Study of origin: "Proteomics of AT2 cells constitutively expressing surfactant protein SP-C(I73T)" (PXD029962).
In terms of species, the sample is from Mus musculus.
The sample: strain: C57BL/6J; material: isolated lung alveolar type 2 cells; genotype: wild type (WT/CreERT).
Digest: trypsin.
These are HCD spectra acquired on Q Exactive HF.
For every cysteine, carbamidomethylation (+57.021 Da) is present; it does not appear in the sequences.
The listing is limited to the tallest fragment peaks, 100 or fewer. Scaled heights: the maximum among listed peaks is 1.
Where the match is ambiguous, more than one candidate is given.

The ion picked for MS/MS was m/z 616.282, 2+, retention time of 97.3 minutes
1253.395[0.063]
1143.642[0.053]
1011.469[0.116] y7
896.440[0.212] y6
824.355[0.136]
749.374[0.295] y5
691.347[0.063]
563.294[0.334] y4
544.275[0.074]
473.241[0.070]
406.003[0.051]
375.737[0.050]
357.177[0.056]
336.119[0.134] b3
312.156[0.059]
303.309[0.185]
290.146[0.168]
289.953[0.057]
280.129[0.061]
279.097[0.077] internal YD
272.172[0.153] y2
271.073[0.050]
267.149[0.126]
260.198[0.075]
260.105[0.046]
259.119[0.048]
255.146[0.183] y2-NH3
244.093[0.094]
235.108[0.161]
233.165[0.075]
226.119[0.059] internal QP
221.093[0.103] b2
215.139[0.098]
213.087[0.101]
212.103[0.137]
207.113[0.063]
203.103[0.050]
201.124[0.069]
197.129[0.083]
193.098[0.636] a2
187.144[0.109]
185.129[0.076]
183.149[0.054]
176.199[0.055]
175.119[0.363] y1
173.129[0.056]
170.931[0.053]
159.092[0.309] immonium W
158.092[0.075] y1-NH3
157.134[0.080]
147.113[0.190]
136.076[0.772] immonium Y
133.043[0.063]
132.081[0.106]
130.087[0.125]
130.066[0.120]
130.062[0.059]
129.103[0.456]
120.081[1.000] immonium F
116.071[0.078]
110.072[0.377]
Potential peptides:
  GYDFWYQPR: confident
Elemental formula: C60H74N14O15
Monoisotopic mass: 1230.5458 Da
Bonds covered: 6 of 8
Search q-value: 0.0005
Measured neutral mass: 1230.549 Da